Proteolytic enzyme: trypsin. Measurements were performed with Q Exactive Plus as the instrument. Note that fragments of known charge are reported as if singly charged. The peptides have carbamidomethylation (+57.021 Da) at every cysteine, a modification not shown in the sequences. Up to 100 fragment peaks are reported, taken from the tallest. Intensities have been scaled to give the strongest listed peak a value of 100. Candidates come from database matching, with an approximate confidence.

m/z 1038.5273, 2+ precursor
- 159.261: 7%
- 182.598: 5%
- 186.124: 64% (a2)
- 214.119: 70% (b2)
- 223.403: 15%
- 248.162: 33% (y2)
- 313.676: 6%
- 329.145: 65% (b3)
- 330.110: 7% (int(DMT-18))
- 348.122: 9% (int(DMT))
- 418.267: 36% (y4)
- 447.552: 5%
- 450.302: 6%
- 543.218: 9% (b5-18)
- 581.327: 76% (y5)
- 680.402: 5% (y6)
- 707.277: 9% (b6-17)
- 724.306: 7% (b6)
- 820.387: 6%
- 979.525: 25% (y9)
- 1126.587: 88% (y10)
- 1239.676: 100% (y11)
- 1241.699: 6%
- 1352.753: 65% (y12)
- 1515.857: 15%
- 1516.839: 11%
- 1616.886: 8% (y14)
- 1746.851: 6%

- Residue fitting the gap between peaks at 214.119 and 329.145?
  Difference 115.026, in line with aspartate (D) (residue mass 115.027).

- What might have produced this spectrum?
  NVDMTYIIFNNAVYGLTK
Chance of being right: 99%

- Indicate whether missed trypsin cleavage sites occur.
  There are none.

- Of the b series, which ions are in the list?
  b2, b3 and b6.

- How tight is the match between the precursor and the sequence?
  With a calculated m/z of 1038.5272, the error comes to +0.1 ppm.